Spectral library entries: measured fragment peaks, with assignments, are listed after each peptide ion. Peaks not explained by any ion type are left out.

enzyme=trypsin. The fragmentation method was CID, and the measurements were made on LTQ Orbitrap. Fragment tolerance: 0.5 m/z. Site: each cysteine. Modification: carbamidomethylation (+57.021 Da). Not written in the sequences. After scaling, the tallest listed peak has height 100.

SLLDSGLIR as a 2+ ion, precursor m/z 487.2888
173.13 / 26 = a2
175.11 / 3 = y1
201.15 / 20 = b2
288.31 / 6 = y2
314.24 / 7 = b3
387.42 / 6 = y7 2+
401.31 / 3 = y3
429.36 / 6 = b4
458.30 / 11 = y4
478.34 / 11 = prec-H2O 2+
545.44 / 18 = y5
660.42 / 54 = y6
668.45 / 2 = b7-H2O
686.47 / 4 = b7
755.57 / 6 = y7-H2O
773.56 / 100 = y7
799.45 / 6 = b8
Assignment confidence: secure

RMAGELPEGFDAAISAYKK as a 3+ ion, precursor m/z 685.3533
509.35 / 8 = y4
585.88 / 27 = y11 2+
596.44 / 33 = y5
637.89 / 10 = b12 2+
658.36 / 100 = b6
659.47 / 23 = b6 iso1
673.78 / 35 = b13 2+
698.89 / 17 = y13 2+
755.40 / 15 = b7
780.52 / 20 = y7
890.65 / 8 = b17 2+
941.50 / 18 = b9
966.60 / 13 = y9
1203.70 / 11 = b11
Assignment confidence: secure

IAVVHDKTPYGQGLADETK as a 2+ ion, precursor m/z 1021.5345
359.30 / 13 = y3-H2O
377.30 / 7 = y3
492.36 / 10 = a5 or y4
520.36 / 17 = b5
521.49 / 3 = b5 iso1
563.38 / 9 = y5
635.42 / 34 = b6
636.58 / 10 = b6 iso1
676.41 / 5 = y6
733.44 / 16 = y7
734.39 / 3 = y7 iso1
763.52 / 19 = b7
764.60 / 6 = b7 iso1
830.77 / 29 = y15 2+
844.47 / 5 = y8-NH3
846.53 / 5 = b8-H2O
864.54 / 15 = b8
865.50 / 6 = b8 iso1
879.91 / 9 = y16 2+
898.22 / 15 = b17 2+
918.46 / 22 = y9
919.62 / 8 = y9 iso1
929.49 / 6 = y17 2+
948.80 / 15 = b18 2+
965.20 / 5 = y18 2+
1081.61 / 6 = y10
1124.64 / 10 = b10
1125.73 / 7 = b10 iso1
1160.53 / 10 = y11-H2O
1178.59 / 100 = y11
1179.58 / 38 = y11 iso1
1261.57 / 8 = y12-H2O
1279.64 / 42 = y12
1280.63 / 18 = y12 iso1
1309.65 / 14 = b12
1310.74 / 7 = b12 iso1
1389.64 / 9 = y13-H2O
1407.71 / 43 = y13
1408.72 / 25 = y13 iso1
1479.80 / 8 = b14
1480.77 / 4 = b14 iso1
1504.67 / 6 = y14-H2O
1505.84 / 6 = y14-H2O iso1
1522.74 / 18 = y14
1523.78 / 16 = y14 iso1
1550.92 / 5 = b15
1551.79 / 4 = b15 iso1
1642.75 / 5 = y15-NH3
1647.80 / 4 = b16-H2O
1659.77 / 15 = y15
1660.81 / 10 = y15 iso1
1665.86 / 24 = b16
1666.82 / 18 = b16 iso1
1794.78 / 4 = b17
Assignment confidence: secure